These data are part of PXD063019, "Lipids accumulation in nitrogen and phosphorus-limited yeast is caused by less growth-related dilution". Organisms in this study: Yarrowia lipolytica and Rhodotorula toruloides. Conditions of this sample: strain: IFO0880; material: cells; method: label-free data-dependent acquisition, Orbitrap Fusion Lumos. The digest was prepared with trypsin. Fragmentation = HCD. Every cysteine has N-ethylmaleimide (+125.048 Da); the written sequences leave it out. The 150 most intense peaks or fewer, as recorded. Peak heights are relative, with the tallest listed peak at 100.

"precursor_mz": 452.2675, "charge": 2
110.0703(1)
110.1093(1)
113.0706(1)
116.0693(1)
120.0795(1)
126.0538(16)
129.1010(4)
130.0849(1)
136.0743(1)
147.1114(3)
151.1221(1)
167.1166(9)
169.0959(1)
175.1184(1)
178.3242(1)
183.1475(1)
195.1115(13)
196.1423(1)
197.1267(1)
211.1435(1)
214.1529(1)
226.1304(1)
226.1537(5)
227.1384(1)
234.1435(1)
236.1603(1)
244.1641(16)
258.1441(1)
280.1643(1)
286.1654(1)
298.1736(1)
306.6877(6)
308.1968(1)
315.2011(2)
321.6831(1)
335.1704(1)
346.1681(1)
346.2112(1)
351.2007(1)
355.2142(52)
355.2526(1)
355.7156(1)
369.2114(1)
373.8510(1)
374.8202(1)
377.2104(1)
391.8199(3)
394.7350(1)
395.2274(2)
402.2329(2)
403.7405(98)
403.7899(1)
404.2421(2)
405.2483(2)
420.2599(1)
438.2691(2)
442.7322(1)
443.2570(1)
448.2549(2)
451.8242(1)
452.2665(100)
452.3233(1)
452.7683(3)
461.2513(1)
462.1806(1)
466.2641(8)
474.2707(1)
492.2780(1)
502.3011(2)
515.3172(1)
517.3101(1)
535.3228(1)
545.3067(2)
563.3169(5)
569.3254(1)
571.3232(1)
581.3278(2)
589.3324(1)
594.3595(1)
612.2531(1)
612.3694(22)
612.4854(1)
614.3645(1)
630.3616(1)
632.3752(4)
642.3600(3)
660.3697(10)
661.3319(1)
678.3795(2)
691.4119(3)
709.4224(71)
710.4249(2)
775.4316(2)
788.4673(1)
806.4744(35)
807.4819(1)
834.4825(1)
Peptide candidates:
  PPPPLSAPK [0.99]
Calculated mass: 902.5226 Da | Mass error: -2.3 ppm | Matched intensity: 90% | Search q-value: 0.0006 | Precursor neutral mass: 902.520 Da | Termini: one end was not made by the enzyme | Residues whose order the peaks leave open: none
Identified fragments: 147.1114 y1+, 244.1641 y2+, 315.2011 y3+, 402.2329 y4+, 515.3172 y5+, 612.3694 y6+, 306.6877 y6++, 709.4224 y7+, 355.2142 y7++, 806.4744 y8+, 403.7405 y8++, 195.1115 b2+, 502.3011 b5+, 589.3324 b6+, 660.3697 b7+, 129.1010 y1-H2O+, 130.0849 y1-NH3+, 226.1537 y2-H2O+, 227.1384 y2-NH3+, 298.1736 y3-NH3+, 594.3595 y6-H2O+, 691.4119 y7-H2O+, 346.2112 y7-H2O++, 788.4673 y8-H2O+, 394.7350 y8-H2O++, 395.2274 y8-NH3++, 571.3232 b6-H2O+, 642.3600 b7-H2O+, 167.1166 a2+, 632.3752 a7+, 443.2570 prec-H2O++, 452.2665 prec++, 169.0959 internal AP, 183.1475 internal PL-CO, 211.1435 internal PL, 308.1968 internal PPL, 369.2114 internal PLSA, 405.2483 internal PPPL, 466.2641 internal PPLSA, 492.2780 internal PPPLS, 563.3169 internal PPPLSA, 355.7156 y7++ iso1, 404.2421 y8++ iso1, 452.7683 prec++ iso1, 710.4249 y7+ iso1, 807.4819 y8+ iso1